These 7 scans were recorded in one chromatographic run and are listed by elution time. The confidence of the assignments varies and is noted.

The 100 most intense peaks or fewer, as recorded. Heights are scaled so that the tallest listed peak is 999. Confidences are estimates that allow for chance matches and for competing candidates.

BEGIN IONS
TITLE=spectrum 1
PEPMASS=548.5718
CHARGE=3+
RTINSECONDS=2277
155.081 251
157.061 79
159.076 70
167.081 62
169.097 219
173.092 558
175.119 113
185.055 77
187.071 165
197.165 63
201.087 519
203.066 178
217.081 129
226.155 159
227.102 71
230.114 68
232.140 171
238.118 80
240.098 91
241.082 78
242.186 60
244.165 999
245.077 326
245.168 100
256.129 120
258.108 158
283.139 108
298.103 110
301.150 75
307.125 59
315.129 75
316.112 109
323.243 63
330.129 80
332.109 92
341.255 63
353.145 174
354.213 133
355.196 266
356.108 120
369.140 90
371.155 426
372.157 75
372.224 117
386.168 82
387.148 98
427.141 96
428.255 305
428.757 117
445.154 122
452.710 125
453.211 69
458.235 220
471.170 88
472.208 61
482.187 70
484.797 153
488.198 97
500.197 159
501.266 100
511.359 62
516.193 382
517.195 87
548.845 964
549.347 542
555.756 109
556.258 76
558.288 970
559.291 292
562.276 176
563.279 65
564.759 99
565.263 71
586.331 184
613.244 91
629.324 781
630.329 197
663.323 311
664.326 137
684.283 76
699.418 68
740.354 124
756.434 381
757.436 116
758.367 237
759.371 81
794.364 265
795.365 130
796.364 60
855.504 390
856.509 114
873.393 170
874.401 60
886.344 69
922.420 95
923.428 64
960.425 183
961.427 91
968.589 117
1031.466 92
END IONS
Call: AEEDAPASDEAGEQPK [99%]
Backbone bonds with an ion: 13 of 15
Peak assignments:
159.08: internal AS
169.10: internal AP
173.09: a_2
185.06: internal SD-H2O
187.07: internal DA
201.09: b_2
203.07: internal SD
217.08: internal ED-CO
226.16: y_2-H2O
230.11: internal EQ-CO
238.12: internal PAS-H2O
240.10: internal EQ-H2O
244.17: y_2
245.08: internal ED
245.17: y_2 M+1
256.13: internal PAS
258.11: internal EQ
298.10: internal EDA-H2O
315.13: internal GEQ
316.11: internal EDA
330.13: b_3
332.11: internal SDE
354.21: y_3-H2O
355.20: y_3-NH3
371.16: internal PASD
372.16: internal PASD M+1
372.22: y_3
386.17: internal AGEQ
387.15: internal EAGE
427.14: b_4-H2O
445.15: b_4
472.21: y_9-NH3 2+
488.20: a_5
500.20: internal PASDE
501.27: y_4
516.19: b_5
517.20: b_5 M+1
555.76: y_11-H2O 2+
556.26: y_11-H2O 2+ M+1
558.29: y_5
559.29: y_5 M+1
564.76: y_11 2+
565.26: y_11 2+ M+1
613.24: b_6
629.32: y_6
630.33: y_6 M+1
684.28: b_7
740.35: y_7-H2O
758.37: y_7
759.37: y_7 M+1
873.39: y_8
874.40: y_8 M+1
886.34: b_9
960.43: y_9
961.43: y_9 M+1
1031.47: y_10
Likely co-fragmented peptide: ATQMTGQMAR (2+, m/z 547.76): y_1 175.12, b_3 301.15, y_5 562.28, y_6 663.32, y_7 794.36, y_8 922.42

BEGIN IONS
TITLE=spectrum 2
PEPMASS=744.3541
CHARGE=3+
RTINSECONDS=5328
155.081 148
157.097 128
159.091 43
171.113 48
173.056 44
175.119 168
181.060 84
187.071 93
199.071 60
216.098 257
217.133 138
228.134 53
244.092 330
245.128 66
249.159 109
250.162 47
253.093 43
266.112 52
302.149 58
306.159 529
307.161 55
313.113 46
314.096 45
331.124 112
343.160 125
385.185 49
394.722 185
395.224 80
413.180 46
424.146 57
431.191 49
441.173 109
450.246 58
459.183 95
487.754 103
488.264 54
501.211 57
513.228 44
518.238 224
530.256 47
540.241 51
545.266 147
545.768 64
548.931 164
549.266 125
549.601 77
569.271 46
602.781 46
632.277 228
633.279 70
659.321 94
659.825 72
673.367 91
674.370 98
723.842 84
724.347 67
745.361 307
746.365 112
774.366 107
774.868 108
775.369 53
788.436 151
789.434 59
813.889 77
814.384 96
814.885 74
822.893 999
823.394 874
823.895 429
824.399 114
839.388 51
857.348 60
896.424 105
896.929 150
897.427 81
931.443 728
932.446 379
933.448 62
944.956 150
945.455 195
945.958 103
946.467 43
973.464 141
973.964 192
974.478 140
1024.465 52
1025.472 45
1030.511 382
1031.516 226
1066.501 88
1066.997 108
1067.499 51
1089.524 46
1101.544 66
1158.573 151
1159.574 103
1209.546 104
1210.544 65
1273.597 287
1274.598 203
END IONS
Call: VGEGPFPTELDDADGERLGTR [99%]
Backbone bonds with an ion: 14 of 20
Peak assignments:
157.10: b_2
175.12: y_1
244.09: internal GEG
302.15: internal GPF
343.16: b_4
394.72: y_7 2+
395.22: y_7 2+ M+1
431.19: internal EGPF
487.75: y_9 2+
545.27: y_10 2+
545.77: y_10 2+ M+1
569.27: b_6-H2O
602.78: y_11 2+
659.32: y_12 2+
659.83: y_12 2+ M+1
723.84: y_13 2+
724.35: y_13 2+ M+1
774.37: y_14 2+
774.87: y_14 2+ M+1
775.37: y_14 2+ M+2
788.44: y_7
789.43: y_7 M+1
813.89: y_15-H2O 2+
814.38: y_15-NH3 2+
814.89: y_15-NH3 2+ M+1
822.89: y_15 2+
823.39: y_15 2+ M+1
823.90: y_15 2+ M+2
824.40: y_15 2+ M+3
896.42: y_16 2+
896.93: y_16 2+ M+1
897.43: y_16 2+ M+2
944.96: y_17 2+
945.46: y_17 2+ M+1
945.96: y_17 2+ M+2
946.47: y_17 2+ M+3
973.46: y_18 2+
973.96: y_18 2+ M+1
1066.50: y_20 2+
1067.00: y_20 2+ M+1
1067.50: y_20 2+ M+2
1089.52: y_10
Likely co-fragmented peptide: SQDGAVWLNPDMR (2+, m/z 744.85): b_2 216.10, y_2 306.16, b_3 331.12, b_5 459.18, y_4 518.24, y_5 632.28, y_6 745.36, y_7 931.44, y_8 1030.51, y_9 1101.54, y_10 1158.57, y_11 1273.60

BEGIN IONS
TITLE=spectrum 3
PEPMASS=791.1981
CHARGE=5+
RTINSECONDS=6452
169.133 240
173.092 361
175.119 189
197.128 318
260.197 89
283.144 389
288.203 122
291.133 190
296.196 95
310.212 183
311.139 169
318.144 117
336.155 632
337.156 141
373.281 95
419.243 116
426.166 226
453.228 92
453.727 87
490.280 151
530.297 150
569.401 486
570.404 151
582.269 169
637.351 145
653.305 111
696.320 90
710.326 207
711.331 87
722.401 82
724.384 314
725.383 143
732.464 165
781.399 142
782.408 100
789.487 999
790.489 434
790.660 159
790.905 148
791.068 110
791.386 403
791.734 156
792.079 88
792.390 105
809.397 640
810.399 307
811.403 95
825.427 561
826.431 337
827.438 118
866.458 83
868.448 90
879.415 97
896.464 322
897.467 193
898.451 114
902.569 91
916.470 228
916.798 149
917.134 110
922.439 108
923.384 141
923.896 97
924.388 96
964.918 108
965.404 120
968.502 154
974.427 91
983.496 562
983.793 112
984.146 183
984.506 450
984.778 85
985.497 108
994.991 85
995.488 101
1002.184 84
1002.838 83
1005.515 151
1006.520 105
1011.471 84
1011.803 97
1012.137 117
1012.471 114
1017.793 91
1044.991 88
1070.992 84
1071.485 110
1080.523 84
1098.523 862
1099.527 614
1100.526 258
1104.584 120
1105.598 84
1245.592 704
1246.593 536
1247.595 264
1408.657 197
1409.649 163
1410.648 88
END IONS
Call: ALMHEAGVPVVPGYHGDNQDPEHLAGAADTIGYPVLIK [90%]
Backbone bonds with an ion: 14 of 37
Peak assignments:
260.20: y_2
296.20: internal VPV
310.21: internal PVL
318.14: internal PGY
373.28: y_3
453.23: b_4
569.40: y_5
570.40: y_5 M+1
582.27: b_5
653.31: b_6
710.33: b_7
711.33: b_7 M+1
732.46: y_6
781.40: a_8
782.41: a_8 M+1
789.49: y_7
790.49: y_7 M+1
809.40: b_8
810.40: b_8 M+1
811.40: b_8 M+2
902.57: y_8
983.79: b_29 3+
1005.52: b_10
1006.52: b_10 M+1
1104.58: b_11
1408.66: b_28-H2O 2+

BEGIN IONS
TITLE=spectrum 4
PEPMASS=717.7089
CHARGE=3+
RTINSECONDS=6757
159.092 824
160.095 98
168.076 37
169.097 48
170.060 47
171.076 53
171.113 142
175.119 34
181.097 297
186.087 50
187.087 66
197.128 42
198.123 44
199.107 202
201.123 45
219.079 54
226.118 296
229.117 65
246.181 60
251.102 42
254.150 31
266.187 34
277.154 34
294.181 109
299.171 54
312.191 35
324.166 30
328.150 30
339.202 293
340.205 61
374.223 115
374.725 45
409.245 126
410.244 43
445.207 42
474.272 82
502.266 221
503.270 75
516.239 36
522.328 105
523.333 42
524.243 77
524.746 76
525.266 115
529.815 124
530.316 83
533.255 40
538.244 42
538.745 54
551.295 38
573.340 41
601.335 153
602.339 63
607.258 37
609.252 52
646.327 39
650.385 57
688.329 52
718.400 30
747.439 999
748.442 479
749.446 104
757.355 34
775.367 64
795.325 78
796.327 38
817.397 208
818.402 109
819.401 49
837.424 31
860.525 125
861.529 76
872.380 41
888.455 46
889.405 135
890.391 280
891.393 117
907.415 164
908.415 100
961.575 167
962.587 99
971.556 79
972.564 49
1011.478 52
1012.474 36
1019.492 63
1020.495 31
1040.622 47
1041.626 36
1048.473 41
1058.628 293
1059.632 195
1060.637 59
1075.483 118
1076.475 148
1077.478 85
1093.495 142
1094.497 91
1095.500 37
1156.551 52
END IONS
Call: QGIKDYSDWPTIPQLYVK [99%]
Backbone bonds with an ion: 11 of 17
Peak assignments:
159.09: W immonium
160.10: W immonium M+1
168.08: b_2-H2O
171.11: internal GI
181.10: internal PT-H2O
186.09: b_2
198.12: internal PQ-CO
199.11: internal PT
226.12: internal PQ
246.18: y_2
251.10: internal YS
277.15: internal LY
294.18: internal PTI-H2O
299.17: b_3
312.19: internal PTI
339.20: internal IPQ
340.21: internal IPQ M+1
374.22: y_6 2+
374.73: y_6 2+ M+1
409.25: y_3
445.21: b_8-H2O 2+
502.27: internal PQLY
503.27: internal PQLY M+1
522.33: y_4
523.33: y_4 M+1
525.27: b_5-NH3
529.82: y_9 2+
530.32: y_9 2+ M+1
538.24: b_9-H2O 2+
538.75: b_9-H2O 2+ M+1
601.34: internal PQLYV
602.34: internal PQLYV M+1
650.39: y_5
688.33: b_6-NH3
747.44: y_6
748.44: y_6 M+1
749.45: y_6 M+2
775.37: b_7-NH3
860.53: y_7
861.53: y_7 M+1
889.41: b_8-H2O
890.39: b_8-NH3
891.39: b_8-NH3 M+1
907.42: b_8
908.42: b_8 M+1
961.58: y_8
1040.62: y_9-H2O
1041.63: y_9-H2O M+1
1058.63: y_9
1059.63: y_9 M+1
1060.64: y_9 M+2
1075.48: b_9-H2O
1076.48: b_9-NH3
1077.48: b_9-NH3 M+1
1093.50: b_9
1094.50: b_9 M+1
1095.50: b_9 M+2

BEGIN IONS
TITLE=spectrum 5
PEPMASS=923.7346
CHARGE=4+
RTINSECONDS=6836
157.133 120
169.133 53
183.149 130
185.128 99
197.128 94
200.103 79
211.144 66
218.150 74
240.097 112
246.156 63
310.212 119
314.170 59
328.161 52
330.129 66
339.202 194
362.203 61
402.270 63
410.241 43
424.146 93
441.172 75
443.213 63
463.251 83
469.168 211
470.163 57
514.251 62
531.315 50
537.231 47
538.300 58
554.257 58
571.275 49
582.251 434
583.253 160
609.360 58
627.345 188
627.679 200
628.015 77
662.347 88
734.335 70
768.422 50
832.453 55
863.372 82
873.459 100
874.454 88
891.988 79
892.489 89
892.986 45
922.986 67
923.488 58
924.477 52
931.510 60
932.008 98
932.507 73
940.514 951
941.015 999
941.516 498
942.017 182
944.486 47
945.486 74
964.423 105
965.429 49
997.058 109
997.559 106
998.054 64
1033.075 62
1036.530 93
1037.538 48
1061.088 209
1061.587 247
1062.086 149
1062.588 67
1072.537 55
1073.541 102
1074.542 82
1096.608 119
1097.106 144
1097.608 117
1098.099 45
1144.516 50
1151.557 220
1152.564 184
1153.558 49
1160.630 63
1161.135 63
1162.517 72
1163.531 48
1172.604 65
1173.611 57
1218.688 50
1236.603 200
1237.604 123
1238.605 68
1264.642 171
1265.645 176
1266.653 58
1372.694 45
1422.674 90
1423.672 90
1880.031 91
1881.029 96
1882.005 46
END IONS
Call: AIEEAGYETPTPIQAGAIPPALEGRDVLGIAQTGTGK [99%]
Backbone bonds with an ion: 19 of 36
Peak assignments:
157.13: a_2
185.13: b_2
200.10: internal AGA
314.17: b_3
328.16: internal QAGA
330.13: internal EEA
339.20: internal PIQ
362.20: y_4
410.24: internal PIQA
443.21: b_4
463.25: y_5
514.25: b_5
538.30: internal PIQAGA
571.28: b_6
627.35: y_19 3+
627.68: y_19 3+ M+1
628.02: y_19 3+ M+2
662.35: y_7
734.34: b_7
832.45: y_9
863.37: b_8
891.99: y_18 2+
892.49: y_18 2+ M+1
892.99: y_18 2+ M+2
931.51: y_19-H2O 2+
932.01: y_19-NH3 2+
932.51: y_19-NH3 2+ M+1
940.51: y_19 2+
941.02: y_19 2+ M+1
941.52: y_19 2+ M+2
942.02: y_19 2+ M+3
964.42: b_9
965.43: b_9 M+1
997.06: y_20 2+
997.56: y_20 2+ M+1
998.05: y_20 2+ M+2
1061.09: y_22 2+
1061.59: y_22 2+ M+1
1062.09: y_22 2+ M+2
1062.59: y_22 2+ M+3
1096.61: y_23 2+
1097.11: y_23 2+ M+1
1097.61: y_23 2+ M+2
1144.52: b_11-H2O
1160.63: y_24 2+
1161.14: y_24 2+ M+1
1162.52: b_11
1163.53: b_11 M+1
1880.03: y_19
1881.03: y_19 M+1

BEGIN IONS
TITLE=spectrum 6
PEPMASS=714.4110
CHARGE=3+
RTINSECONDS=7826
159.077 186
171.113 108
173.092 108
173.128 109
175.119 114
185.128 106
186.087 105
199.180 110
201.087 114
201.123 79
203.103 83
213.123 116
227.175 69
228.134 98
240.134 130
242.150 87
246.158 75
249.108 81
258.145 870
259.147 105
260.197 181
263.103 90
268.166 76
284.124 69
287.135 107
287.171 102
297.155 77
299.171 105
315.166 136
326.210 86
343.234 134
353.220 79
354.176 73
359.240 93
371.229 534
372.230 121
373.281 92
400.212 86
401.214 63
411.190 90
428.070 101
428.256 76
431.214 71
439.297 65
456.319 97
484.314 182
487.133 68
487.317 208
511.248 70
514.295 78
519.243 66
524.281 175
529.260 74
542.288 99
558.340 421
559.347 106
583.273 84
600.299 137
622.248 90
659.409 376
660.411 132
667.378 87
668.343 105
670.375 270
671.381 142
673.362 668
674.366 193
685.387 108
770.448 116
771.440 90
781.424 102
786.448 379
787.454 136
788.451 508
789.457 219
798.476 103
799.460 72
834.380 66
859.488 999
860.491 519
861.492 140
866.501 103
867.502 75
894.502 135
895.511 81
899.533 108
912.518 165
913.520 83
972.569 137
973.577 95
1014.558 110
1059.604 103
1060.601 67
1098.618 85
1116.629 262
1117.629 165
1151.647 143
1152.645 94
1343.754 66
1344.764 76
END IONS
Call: TGVLIGSGIGGLGSIAETANLIK [99%]
Backbone bonds with an ion: 15 of 22
Peak assignments:
159.08: b_2
171.11: internal IG
173.09: internal TA
173.13: internal SI-CO
185.13: internal IA
186.09: internal AN
199.18: internal LI-CO
201.09: internal AE
201.12: internal SI
227.18: internal LI
228.13: internal NL
240.13: b_3-H2O
258.15: b_3
259.15: b_3 M+1
260.20: y_2
287.14: internal TAN
299.17: internal ANL
315.17: internal IGSG
343.23: a_4
353.22: b_4-H2O
371.23: b_4
372.23: b_4 M+1
373.28: y_3
456.32: a_5
484.31: b_5
659.41: y_6
660.41: y_6 M+1
667.38: b_8-H2O
685.39: b_8
770.45: y_7-H2O
788.45: y_7
789.46: y_7 M+1
798.48: b_9
859.49: y_8
860.49: y_8 M+1
861.49: y_8 M+2
894.50: b_11-H2O
895.51: b_11-H2O M+1
912.52: b_11
913.52: b_11 M+1
972.57: y_9
973.58: y_9 M+1
1059.60: y_10
1060.60: y_10 M+1
1098.62: y_11-H2O
1116.63: y_11
1117.63: y_11 M+1
1151.65: b_14-H2O
1152.65: b_14-H2O M+1
1343.75: y_14
1344.76: y_14 M+1

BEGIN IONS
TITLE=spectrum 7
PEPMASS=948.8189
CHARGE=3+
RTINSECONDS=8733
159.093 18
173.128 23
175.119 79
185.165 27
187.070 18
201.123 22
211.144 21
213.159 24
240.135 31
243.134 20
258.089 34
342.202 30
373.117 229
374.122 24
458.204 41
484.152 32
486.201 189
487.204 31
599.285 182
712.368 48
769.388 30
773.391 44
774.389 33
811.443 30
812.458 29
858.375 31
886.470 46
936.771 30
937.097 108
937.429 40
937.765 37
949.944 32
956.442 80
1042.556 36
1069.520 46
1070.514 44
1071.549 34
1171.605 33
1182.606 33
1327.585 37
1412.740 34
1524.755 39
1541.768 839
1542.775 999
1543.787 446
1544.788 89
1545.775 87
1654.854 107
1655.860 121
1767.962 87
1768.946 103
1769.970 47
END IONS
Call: unassigned

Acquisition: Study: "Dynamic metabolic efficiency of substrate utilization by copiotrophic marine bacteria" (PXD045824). Species listed for the study: Alteromonas macleodii and Ruegeria pomeroyi DSS-3. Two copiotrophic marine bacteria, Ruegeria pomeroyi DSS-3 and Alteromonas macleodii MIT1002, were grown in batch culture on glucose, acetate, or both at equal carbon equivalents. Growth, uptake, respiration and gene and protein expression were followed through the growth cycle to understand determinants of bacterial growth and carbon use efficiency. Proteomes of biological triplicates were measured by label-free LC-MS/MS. Conditions of this sample: strain: DSS-3; material: cells; medium: acetate. Peptides were generated by digestion with trypsin. Instrument of acquisition: Orbitrap Fusion.